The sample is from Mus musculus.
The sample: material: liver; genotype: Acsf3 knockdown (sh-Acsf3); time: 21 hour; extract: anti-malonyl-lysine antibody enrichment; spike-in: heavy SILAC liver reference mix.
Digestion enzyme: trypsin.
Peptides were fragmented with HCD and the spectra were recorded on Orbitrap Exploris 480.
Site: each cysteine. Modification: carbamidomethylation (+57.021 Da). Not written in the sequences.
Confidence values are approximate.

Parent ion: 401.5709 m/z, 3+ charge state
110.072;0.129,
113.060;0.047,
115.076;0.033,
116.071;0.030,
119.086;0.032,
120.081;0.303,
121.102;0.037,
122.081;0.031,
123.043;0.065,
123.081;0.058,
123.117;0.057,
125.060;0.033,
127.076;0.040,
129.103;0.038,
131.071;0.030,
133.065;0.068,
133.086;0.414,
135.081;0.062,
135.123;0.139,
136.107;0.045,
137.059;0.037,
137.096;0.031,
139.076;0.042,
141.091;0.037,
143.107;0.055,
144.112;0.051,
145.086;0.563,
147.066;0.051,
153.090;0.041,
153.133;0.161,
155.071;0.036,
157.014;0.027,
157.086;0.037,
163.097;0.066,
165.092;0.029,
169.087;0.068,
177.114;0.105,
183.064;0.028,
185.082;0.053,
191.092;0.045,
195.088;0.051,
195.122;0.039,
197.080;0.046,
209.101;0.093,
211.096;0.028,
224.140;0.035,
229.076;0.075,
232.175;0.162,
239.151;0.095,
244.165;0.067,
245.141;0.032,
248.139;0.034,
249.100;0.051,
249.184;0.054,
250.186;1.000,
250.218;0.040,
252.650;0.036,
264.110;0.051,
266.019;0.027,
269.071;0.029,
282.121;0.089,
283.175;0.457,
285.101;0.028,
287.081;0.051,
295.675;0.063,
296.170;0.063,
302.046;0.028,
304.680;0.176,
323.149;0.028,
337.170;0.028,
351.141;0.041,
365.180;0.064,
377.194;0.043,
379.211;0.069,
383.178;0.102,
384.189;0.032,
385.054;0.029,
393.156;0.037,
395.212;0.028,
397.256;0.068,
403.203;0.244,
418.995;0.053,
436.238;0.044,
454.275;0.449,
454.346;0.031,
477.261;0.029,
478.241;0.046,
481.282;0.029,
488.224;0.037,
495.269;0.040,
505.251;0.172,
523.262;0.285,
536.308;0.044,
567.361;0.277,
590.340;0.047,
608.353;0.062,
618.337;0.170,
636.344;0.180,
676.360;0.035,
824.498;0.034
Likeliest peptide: LQHGSILGFPK[Label:13C(6)], 99%
Monoisotopic mass: 1201.6915 Da; Error: -0.5 ppm; Intensity explained: 45%; Bond coverage: 8 of 10; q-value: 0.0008; Measured neutral mass: 1201.691 Da; Order not fixed by the main ion series: L1-Q2, G4-S5
Ion assignments:
y1 +K[Label:13C(6)]: 153.133
y2 +P: 250.186
y3 +F: 397.256
y4 +G: 454.275
y5 +L: 567.361
y8 +GSI: 824.498
y9 2+ +H: 481.282
b3 +LQH: 379.211
b5 +GS: 523.262
b6 +I: 636.344
b9 2+ +LGF: 477.261
y1-H2O: 135.123
y1-NH3: 136.107
y2-H2O: 232.175
y10-H2O 2+: 536.308
b2-H2O: 224.140
b5-H2O: 505.251
b6-H2O: 618.337
b8-NH3 2+: 395.212
a5: 495.269
a6: 608.353
internal HGS-H2O: 264.110
internal HGS: 282.121
internal QHG: 323.149
H immonium: 110.072
F immonium: 120.081